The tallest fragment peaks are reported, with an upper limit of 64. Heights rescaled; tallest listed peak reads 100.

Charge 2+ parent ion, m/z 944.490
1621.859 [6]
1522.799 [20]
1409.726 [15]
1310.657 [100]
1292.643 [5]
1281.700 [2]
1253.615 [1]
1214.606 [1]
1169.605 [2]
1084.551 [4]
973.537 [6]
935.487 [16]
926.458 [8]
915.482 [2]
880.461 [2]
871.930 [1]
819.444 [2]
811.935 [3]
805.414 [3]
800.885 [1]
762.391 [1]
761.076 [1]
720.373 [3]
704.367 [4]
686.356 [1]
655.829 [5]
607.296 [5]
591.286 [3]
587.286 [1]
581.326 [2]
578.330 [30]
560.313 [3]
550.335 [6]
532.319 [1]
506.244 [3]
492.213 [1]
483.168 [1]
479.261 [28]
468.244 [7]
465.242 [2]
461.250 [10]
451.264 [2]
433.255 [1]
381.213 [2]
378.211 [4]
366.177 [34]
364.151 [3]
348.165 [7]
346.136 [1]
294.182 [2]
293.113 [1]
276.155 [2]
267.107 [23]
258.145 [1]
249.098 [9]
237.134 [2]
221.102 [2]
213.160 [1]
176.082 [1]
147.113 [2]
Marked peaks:
| m/z | ion |
|---|---|
| 147.113 | y1 +K |
| 276.155 | y2 +E |
| 506.244 | y4 +TE |
| 607.296 | y5 +T |
| 720.373 | y6 +L |
| 819.444 | y7 +V |
| 1084.551 | y9 +HQ |
| 1310.657 | y11 +PE |
| 655.829 | y11(2+) |
| 1409.726 | y12 +V |
| 1522.799 | y13 +L |
| 1621.859 | y14 +V |
| 267.107 | b2 +EH |
| 366.177 | b3 +V |
| 479.261 | b4 +L |
| 578.330 | b5 +V |
| 1281.700 | b11 |
| 258.145 | y2-18 |
| 1292.643 | y11-18 |
| 249.098 | b2-18 |
| 348.165 | b3-18 |
| 461.250 | b4-18 |
| 560.313 | b5-18 |
| 451.264 | a4 |
| 550.335 | a5 |
| 935.487 | prec-18(2+) |
| 213.160 | internal VL |
| 237.134 | internal HV |
| 591.286 | internal PEHQV |
| 704.367 | internal PEHQVL |
Call: EHVLVPEHQVLTTEEK
Posterior probability: 0.99
Modifications: none | Molecular formula: C83H134N22O28 | Calculated mass: 1886.9738 Da | Matched intensity: 84% | Bonds covered: 11 of 15 | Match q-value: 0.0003 | Observed mass: 1886.965 Da | Residues the ladder does not order: E1-H2, P6-E7, H8-Q9, T13-E14

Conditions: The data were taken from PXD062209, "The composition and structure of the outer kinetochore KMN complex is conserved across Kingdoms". The specimen is from Arabidopsis thaliana. Cleavage enzyme: trypsin. The peptides were measured on Q Exactive.